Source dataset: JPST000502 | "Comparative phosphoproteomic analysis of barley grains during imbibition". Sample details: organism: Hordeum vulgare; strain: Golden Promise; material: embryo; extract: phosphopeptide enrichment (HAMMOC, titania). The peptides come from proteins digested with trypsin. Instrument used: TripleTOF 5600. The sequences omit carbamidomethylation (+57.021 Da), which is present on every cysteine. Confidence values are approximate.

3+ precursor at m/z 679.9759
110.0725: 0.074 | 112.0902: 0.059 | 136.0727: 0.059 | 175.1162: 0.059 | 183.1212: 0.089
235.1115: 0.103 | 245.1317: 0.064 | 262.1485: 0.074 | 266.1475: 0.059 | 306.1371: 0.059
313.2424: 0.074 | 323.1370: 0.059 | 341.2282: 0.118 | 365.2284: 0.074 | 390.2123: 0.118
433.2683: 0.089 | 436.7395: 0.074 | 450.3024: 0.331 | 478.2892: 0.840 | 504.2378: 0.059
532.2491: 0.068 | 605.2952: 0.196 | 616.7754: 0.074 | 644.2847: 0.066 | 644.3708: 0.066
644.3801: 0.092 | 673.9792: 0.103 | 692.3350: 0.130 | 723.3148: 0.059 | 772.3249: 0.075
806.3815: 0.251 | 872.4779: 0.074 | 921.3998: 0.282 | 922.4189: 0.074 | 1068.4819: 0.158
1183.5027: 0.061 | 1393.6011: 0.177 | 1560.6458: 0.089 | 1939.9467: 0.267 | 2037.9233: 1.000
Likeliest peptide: RAIHPS[+79.9663]LDFDNSTNGASR
Posterior probability: 99%
Modifications: phosphorylation on S6 | Chemical formula: C81H129N28O32P | Error: -0.3 ppm | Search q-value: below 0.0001 | Order taken from the database: R1-I3, P5-L7, T13-N14, G15-A16
Fragment assignments: 175.12 y_1 | 262.15 y_2 | 390.21 y_4 | 605.30 y_6 | 692.34 y_7 | 806.38 y_8 | 921.40 y_9 | 1068.48 y_10 | 1183.50 y_11 | 1560.65 y_14 | 341.23 b_3 | 478.29 b_4 | 616.78 b_10 2+ | 644.37 b_6-H3PO4 | 872.48 b_8-H3PO4 | 436.74 b_8-H3PO4 2+ | 673.98 prec-H2O 3+ | 2037.92 prec | 110.07 immonium H